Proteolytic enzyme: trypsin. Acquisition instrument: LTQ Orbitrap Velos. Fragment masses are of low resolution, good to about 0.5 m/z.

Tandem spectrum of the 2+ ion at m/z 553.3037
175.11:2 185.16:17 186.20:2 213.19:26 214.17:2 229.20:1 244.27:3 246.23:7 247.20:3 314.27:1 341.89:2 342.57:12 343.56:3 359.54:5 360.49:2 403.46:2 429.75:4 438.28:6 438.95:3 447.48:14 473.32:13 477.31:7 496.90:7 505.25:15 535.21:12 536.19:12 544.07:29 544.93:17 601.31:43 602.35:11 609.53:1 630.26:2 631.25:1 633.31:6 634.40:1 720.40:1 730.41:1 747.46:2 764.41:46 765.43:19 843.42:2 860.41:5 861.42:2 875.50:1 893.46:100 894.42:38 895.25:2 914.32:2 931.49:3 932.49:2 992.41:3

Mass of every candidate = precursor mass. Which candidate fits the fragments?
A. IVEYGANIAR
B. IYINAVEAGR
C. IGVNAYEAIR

Option A. Matched fragment ions of the b and y series: 18 for A, 5 for B and 6 for C.

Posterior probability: 0.99
Identified fragments:
y1 175.11
a2 185.16
b2 213.19
y2 246.23
y8-H2O^2 438.28
y8^2 447.48
y4 473.32
a4 477.31
y9^2 496.90
b4 505.25
p-H2O^2 544.07
y6 601.31
y6 13C 602.35
b6 633.31
b6 13C 634.40
y7 764.41
y7 13C 765.43
b8-NH3 843.42
b8 860.41
b8 13C 861.42
y8 893.46
y8 13C 894.42
b9 931.49
b9 13C 932.49
y9 992.41